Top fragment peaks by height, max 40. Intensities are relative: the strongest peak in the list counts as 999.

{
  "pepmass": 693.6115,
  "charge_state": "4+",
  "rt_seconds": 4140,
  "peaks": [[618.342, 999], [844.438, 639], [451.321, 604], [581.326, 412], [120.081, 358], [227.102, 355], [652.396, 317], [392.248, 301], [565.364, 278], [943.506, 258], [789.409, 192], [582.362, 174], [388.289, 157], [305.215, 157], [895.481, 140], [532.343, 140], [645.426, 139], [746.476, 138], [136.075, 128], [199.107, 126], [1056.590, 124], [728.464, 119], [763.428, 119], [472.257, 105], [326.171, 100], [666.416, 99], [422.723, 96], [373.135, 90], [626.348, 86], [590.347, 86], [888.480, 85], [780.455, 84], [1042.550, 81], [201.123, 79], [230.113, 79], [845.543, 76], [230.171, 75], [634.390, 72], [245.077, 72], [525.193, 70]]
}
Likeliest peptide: (tmtpro)-SPEPEVLSTQEDLFDQSNK(tmtpro) - 0.99
Modifications: a TMTpro tag on the N-terminus and a TMTpro tag on K19 | Molecular formula: C108[13C]14H193N25[15N]4O43 | Monoisotopic mass: 2770.4158 Da | Error: +0.4 ppm | Share of listed intensity explained: 71% | Bond coverage: 11 of 18 | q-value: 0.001 | Protein: TP53-binding protein 1 (TP53BP1, Q12888) | Location: 294-312 | Neutral mass: 2770.417 Da | Stretches of unproven order: P2-E3, P4-E5, S8-L13
Identified fragments:
451.32  y1
565.36  y2
652.40  y3
780.46  y4
895.48  y5
1042.55  y6
392.25  b1
618.34  b3
844.44  b5
943.51  b6
1056.59  b7
634.39  y3-H2O
763.43  y4-NH3
590.35  a3
199.11  internal-PE-CO
201.12  internal-LS
227.10  internal-PE
230.11  internal-TQ
245.08  internal-ED
326.17  internal-PEV
373.14  internal-QED
120.08  F immonium
305.22  whole tag

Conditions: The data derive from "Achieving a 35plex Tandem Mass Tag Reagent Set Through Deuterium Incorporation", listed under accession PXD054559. Material from Homo sapiens was analysed. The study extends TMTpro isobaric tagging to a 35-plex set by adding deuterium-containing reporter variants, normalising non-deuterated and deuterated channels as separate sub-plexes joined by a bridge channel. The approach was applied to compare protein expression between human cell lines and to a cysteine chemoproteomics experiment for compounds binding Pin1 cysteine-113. Recorded for this sample: material: cells. Protein digestion was performed with trypsin. For these spectra the fragmentation method was HCD.